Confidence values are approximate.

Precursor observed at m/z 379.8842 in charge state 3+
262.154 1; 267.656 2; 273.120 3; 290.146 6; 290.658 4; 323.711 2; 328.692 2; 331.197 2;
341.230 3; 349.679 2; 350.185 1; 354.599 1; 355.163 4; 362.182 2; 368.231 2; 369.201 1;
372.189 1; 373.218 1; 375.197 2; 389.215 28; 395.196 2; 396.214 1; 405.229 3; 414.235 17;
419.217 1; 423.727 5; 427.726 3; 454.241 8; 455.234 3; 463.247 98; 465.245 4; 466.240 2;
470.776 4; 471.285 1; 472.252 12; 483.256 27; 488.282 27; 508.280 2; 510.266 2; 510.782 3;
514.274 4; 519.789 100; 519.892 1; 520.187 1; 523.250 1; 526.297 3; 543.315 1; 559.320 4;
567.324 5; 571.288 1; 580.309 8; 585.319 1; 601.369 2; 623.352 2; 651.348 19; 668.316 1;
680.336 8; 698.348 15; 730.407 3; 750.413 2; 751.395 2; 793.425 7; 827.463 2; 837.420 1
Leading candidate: VLARPEPEAR (0.99)
Mods: none
Formula: C49H84N16O15
Calculated monoisotopic mass: 1136.6302 Da
Error: +0.5 ppm
Bonds covered: 6 of 9
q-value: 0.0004
Species: Myxococcus xanthus
Stretches of unproven order: P5-E6, E8-R10
Fragment ions: 375.20 = y3 | 472.25 = y4 | 698.35 = y6 | 349.68 = y6 2+ | 427.73 = y7 2+ | 463.25 = y8 2+ | 519.79 = y9 2+ | 454.24 = y4-H2O | 680.34 = y6-H2O | 837.42 = y7-NH3 | 419.22 = y7-NH3 2+ | 510.78 = y9-H2O 2+ | 373.22 = b7-H2O 2+ | 341.23 = int(LAR)
Probably co-isolated: KPAADPAVVDR (3+), giving 290.15 = y2 | 368.23 = b4 | 389.22 = y3 | 483.26 = b5 | 488.28 = y4 | 559.32 = y5 | 580.31 = b6 | 651.35 = b7 | 750.41 = b8

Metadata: Species: Myxococcus xanthus DK 1622. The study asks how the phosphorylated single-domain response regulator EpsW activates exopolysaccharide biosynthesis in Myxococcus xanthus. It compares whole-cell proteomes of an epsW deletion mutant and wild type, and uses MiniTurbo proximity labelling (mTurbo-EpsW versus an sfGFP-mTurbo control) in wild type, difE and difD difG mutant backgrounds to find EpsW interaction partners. Recorded for this sample: strain: DK1622 background; material: cells. Protease used: trypsin. The spectra come from Orbitrap Exploris 480, and fragmentation was by HCD.